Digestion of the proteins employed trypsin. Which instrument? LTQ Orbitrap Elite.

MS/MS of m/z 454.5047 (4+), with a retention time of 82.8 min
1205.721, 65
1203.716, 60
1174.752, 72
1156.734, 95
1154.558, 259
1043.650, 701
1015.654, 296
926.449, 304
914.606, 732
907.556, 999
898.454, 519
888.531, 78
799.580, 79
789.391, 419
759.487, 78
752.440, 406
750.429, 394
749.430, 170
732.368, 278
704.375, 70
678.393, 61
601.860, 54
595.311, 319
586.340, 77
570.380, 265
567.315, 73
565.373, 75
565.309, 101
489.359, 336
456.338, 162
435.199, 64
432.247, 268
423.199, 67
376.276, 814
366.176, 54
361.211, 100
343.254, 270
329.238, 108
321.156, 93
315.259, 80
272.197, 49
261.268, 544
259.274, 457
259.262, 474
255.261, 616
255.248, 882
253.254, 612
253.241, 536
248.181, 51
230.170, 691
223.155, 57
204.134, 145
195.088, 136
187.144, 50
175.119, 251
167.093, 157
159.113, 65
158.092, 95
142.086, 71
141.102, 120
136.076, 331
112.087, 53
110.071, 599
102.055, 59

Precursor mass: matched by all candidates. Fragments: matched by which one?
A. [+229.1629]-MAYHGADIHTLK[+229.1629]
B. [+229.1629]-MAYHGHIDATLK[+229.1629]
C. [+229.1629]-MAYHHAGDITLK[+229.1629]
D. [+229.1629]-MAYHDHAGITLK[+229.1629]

Candidate B. The counts of b and y ions that match are 7 for A, 9 for B, 6 for C and 6 for D.

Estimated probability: 99%
Fragment annotation:
376.276 y1
230.170 intact tag
110.071 immonium H
898.454 a6
789.391 b5
489.359 y2
136.076 immonium Y
595.311 b3
926.449 b6
732.368 b4
432.247 b2
1154.558 b8
361.211 b1
567.315 a3
704.375 a4
423.199 int(GHID)
366.176 int(HID)